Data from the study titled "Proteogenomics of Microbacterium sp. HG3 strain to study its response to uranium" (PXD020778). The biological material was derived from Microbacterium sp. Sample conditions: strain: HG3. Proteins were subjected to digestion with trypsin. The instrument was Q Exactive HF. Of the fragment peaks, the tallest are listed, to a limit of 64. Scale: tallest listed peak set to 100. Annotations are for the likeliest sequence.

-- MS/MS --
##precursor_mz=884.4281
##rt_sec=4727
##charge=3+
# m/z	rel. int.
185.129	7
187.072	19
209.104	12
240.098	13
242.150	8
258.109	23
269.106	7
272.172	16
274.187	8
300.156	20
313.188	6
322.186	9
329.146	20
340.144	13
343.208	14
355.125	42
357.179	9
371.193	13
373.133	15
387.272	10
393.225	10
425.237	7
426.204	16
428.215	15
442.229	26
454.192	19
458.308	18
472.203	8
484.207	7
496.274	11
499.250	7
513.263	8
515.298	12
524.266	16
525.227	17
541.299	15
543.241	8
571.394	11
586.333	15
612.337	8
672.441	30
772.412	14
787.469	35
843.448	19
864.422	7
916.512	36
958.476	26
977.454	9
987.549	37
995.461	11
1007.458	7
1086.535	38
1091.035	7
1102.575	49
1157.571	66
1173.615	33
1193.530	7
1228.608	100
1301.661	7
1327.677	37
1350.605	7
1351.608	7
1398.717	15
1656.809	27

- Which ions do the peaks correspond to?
  m/z 185.13: internal AI
m/z 187.07: b2
m/z 209.10: internal AH
m/z 240.10: b3-H2O
m/z 258.11: b3
m/z 269.11: internal HM
m/z 274.19: y2
m/z 322.19: internal IAH
m/z 329.15: internal EQA
m/z 340.14: internal AHM
m/z 355.13: b4-H2O
m/z 357.18: internal ADVA
m/z 373.13: b4
m/z 387.27: y3
m/z 393.23: internal AIAH
m/z 454.19: b5-H2O
m/z 458.31: y4
m/z 472.20: b5
m/z 484.21: internal PEEQ
m/z 525.23: b6-H2O
m/z 543.24: b6
m/z 571.39: y5
m/z 672.44: y6
m/z 787.47: y7
m/z 864.42: b9
m/z 916.51: y8
m/z 977.45: b10-H2O
m/z 987.55: y9
m/z 995.46: b10
m/z 1102.58: y10
m/z 1173.62: y11
m/z 1301.66: y12
m/z 1350.61: b13
m/z 1351.61: b13 M+1
m/z 1656.81: y15

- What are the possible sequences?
  EGADVAIAHMPEEQADAEDTLALVR (99%)

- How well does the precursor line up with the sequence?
  A theoretical m/z of 884.4254 puts the error at +3.0 ppm.

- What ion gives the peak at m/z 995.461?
  m/z 995.461 is assigned as b10, that is, the first 10 residues (EGADVAIAHM), charge 1+.

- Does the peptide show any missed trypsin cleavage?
  The peptide contains none.

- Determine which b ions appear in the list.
  b2, b3, b4, b5, b6, b9, b10 and b13.